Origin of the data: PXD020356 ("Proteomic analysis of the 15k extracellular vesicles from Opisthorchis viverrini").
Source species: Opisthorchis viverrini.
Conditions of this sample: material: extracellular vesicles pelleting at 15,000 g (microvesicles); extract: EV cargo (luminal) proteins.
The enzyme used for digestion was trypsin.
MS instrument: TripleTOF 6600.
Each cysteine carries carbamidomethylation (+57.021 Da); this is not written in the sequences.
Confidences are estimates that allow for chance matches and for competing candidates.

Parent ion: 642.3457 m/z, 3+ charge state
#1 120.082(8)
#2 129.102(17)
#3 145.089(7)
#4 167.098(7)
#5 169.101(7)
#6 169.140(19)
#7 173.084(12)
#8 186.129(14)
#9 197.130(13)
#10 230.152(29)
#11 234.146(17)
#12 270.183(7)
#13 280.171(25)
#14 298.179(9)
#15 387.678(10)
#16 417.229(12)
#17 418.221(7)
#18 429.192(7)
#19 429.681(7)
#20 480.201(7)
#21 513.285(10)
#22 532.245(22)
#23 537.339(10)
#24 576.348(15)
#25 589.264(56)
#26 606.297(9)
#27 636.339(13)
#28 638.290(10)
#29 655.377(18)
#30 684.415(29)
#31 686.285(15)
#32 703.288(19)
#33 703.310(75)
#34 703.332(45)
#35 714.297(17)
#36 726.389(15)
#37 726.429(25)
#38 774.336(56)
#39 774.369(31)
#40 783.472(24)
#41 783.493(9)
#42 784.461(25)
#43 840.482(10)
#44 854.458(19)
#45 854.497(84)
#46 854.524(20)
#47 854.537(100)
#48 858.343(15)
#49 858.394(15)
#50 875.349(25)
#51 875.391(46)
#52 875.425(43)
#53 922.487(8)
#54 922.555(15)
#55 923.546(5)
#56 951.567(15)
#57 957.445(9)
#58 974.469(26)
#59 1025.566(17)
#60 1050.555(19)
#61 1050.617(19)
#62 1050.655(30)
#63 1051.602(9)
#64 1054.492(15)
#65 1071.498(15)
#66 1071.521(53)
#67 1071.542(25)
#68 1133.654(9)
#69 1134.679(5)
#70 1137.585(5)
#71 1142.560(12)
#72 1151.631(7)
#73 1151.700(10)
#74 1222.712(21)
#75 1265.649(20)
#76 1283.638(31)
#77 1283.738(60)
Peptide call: KPPTIFVAPVTANGDNQR (confidence 99%)
Molecular formula: C85H137N25O26; Theoretical neutral mass: 1924.0167 Da; Precursor error: -0.7 ppm; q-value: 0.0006; Protein: UBA domain-containing protein (T265_13348, A0A074ZQ66); Location: 84-101; Taxon: Opisthorchis viverrini
Fragment ions:
m/z 120.082: immonium F
m/z 387.678: y(7)(2+)
m/z 429.192: y(8)-18(2+)
m/z 429.681: y(8)-17(2+)
m/z 532.245: y(4)
m/z 537.339: b(5)
m/z 576.348: b(11)(2+)
m/z 589.264: y(5)
m/z 636.339: precursor-18(3+)
m/z 655.377: PPTIFV internal
m/z 684.415: b(6)
m/z 686.285: y(6)-17
m/z 703.310: y(6)
m/z 774.336: y(7)
m/z 783.472: b(7)
m/z 854.524: b(8)
m/z 875.391: y(8)
m/z 951.567: b(9)
m/z 957.445: y(9)-17
m/z 974.469: y(9)
m/z 1050.617: b(10)
m/z 1054.492: y(10)-17
m/z 1071.521: y(10)
m/z 1133.654: b(11)-18
m/z 1142.560: y(11)
m/z 1151.700: b(11)
m/z 1222.712: b(12)